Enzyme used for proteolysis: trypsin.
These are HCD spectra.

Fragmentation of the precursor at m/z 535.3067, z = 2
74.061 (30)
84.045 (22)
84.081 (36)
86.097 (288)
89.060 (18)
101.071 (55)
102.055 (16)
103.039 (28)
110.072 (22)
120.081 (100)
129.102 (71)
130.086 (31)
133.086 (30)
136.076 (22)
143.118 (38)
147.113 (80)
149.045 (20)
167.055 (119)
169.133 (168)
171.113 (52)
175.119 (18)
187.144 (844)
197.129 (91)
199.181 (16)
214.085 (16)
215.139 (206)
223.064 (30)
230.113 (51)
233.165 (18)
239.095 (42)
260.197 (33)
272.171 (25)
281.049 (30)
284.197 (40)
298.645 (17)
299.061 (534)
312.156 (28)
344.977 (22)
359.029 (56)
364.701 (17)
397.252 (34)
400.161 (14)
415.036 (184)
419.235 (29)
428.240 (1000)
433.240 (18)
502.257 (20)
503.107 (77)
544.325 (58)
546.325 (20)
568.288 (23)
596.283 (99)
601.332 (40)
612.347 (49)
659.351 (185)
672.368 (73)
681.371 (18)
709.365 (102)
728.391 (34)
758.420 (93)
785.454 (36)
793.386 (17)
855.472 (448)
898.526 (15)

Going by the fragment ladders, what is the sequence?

The precursor m/z of 535.3067 at charge 2+ translates to a neutral mass of 1068.599 Da.

y-ion series, C-terminus onward, starting at 19.018 (water plus a proton):
y1 147.113: +128.095 = K
y2 260.197: +113.084 = L/I
y3 397.252: +137.055 = H
y4 544.325: +147.073 = F
y5 659.351: +115.026 = D
y6 758.420: +99.069 = V
y7 855.472: +97.052 = P
Last y ion to MH+: 214.13 = a gap (could be L/I + T, in either order)

That gives {214.13}PVDFHLK; these steps do not settle the rest. Leu and Ile weigh the same, so both are written L.

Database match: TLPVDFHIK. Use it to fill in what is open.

TL weighs 214.132, for the gap of 214.13.
Calculated mass 1068.597 Da; observed 1068.599 Da.

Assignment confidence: 99%
Fragment matches: 147.113 is y1; 260.197 is y2; 397.252 is y3; 544.325 is y4; 659.351 is y5; 758.420 is y6; 855.472 is y7; 428.240 is y7^2; 215.139 is b2; 129.102 is y1-H2O; 130.086 is y1-NH3; 419.235 is y7-H2O^2; 197.129 is b2-H2O; 74.061 is a1; 187.144 is a2; 284.197 is a3; 312.156 is internal-PVD; 400.161 is internal-DFH; 596.283 is internal-PVDFH; 709.365 is internal-PVDFHI; 84.081 is immonium K-NH3; 86.097 is immonium L/I; 110.072 is immonium H; 120.081 is immonium F
Likely interfering peptide: VRLQDLSSC(cam)ITQGK, 3+, precursor 535.62. Ions: 433.240 is y4; 546.325 is y5; 612.347 is b5; 793.386 is y7